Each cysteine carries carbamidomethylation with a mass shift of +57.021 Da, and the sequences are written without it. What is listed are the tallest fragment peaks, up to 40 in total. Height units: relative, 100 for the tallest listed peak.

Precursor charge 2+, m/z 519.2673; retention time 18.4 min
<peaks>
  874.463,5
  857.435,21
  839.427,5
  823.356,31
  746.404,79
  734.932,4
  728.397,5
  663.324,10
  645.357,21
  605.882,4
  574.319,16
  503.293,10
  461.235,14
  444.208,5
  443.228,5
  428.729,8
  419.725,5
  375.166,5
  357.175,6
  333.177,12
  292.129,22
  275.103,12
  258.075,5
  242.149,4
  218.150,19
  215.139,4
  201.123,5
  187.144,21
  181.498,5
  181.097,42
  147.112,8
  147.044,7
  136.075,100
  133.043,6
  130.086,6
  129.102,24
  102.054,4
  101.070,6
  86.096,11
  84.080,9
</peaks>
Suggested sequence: YQTALQDAK
How sure: 99%
Mods: none
Chemical formula: C45H72N12O16
Error: +1.1 ppm
Intensity explained: 72%
Bond coverage: 8 of 8
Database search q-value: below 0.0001
Source protein: Transcription factor/nuclear export subunit 2 (TGME49_270930, S8F4P7)
Residues: 707-715
Taxon: Toxoplasma gondii
Precursor neutral mass: 1036.520 Da
Fragment annotation:
<peaks>
  874.463,5 y_8+
  857.435,21 y_8-NH3+
  839.427,5 n/a
  823.356,31 n/a
  746.404,79 y_7+
  734.932,4 n/a
  728.397,5 y_7-H2O+
  663.324,10 n/a
  645.357,21 y_6+
  605.882,4 n/a
  574.319,16 y_5+
  503.293,10 n/a
  461.235,14 y_4+
  444.208,5 y_4-NH3+
  443.228,5 y_4-H2O+
  428.729,8 y_8-H2O++
  419.725,5 n/a
  375.166,5 b_3-H2O+
  357.175,6 int(LQD)
  333.177,12 y_3+
  292.129,22 b_2+
  275.103,12 b_2-NH3+
  258.075,5 n/a
  242.149,4 int(LQ)
  218.150,19 y_2+
  215.139,4 n/a
  201.123,5 y_2-NH3+
  187.144,21 n/a
  181.498,5 n/a
  181.097,42 n/a
  147.112,8 y_1+
  147.044,7 n/a
  136.075,100 imm. Y
  133.043,6 n/a
  130.086,6 y_1-NH3+
  129.102,24 y_1-H2O+
  102.054,4 n/a
  101.070,6 imm. Q
  86.096,11 imm. L/I
  84.080,9 imm. K-NH3
</peaks>

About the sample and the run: Taxon: Toxoplasma gondii ME49. Conditions of this sample: strain: ME49; extract: in-gel tryptic digest. Proteins were proteolysed with trypsin. Measured on Orbitrap Eclipse.